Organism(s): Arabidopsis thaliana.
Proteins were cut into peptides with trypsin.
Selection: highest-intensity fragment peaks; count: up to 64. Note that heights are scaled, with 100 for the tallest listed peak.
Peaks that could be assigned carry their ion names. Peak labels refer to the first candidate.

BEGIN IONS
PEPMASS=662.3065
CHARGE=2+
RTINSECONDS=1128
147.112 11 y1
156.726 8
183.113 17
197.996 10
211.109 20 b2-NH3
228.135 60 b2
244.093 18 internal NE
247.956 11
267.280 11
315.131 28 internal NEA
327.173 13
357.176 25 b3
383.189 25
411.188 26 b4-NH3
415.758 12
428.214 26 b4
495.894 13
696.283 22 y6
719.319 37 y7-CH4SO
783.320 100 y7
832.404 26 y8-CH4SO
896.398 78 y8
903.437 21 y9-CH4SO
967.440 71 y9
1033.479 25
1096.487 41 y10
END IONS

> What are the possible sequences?
LNEALSM(+15.99)SDAEK
Chance of being right: 99%

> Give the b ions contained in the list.
b2, b3 and b4.

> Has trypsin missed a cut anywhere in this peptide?
It has none.